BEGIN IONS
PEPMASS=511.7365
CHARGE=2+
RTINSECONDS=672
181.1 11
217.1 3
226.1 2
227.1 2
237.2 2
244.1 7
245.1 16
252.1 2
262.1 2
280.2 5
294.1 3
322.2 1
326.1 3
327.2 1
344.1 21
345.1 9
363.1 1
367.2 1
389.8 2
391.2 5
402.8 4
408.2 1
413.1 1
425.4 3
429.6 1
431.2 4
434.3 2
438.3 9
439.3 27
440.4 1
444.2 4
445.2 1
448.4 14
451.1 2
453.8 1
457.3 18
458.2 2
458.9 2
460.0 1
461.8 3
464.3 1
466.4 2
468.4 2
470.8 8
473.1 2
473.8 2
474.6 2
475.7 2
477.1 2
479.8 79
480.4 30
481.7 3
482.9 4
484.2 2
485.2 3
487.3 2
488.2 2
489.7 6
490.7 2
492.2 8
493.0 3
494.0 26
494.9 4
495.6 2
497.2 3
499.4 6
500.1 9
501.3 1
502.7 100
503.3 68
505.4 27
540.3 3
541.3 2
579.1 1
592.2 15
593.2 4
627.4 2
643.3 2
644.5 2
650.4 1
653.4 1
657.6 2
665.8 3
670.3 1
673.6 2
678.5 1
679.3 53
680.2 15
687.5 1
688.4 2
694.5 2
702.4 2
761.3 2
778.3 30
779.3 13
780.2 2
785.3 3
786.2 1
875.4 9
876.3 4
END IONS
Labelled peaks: 502.7 -> precursor-H2O++; 679.3 -> y6+; 778.3 -> y7+; 344.1 -> b3+; 245.1 -> b2+; 592.2 -> y5+; 680.2 -> y6+ isotope; 779.3 -> b7+; 500.1 -> b5-H2O+; 438.3 -> y8++; 875.4 -> y8+; 244.1 -> y2+; 593.2 -> y5+ isotope; 876.3 -> b8+; 431.2 -> b4+; 217.1 -> a2+; 326.1 -> b3-H2O+; 488.2 -> y4-NH3+; 487.3 -> y4-H2O+; 780.2 -> b7+ isotope; 501.3 -> b5-H2O+ isotope
Leading candidate: M(ox)PVSSC(cam)TPK
Conf.: confident
Alternatives: none close
PTMs: oxidation on M1 and carbamidomethylation on C6
Elemental formula: C41H71N11O15S2
Error: +1.2 ppm
Explained intensity: 40%
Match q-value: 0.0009
Residues the ladder does not order: S5-T7

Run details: Sample conditions: run type: standard; material: synthetic tryptic peptide pool. Data were collected with CID fragmentation on Orbitrap Fusion ETD. Expect fragment mass errors of up to 0.5 m/z. Origin: chemical peptide synthesis.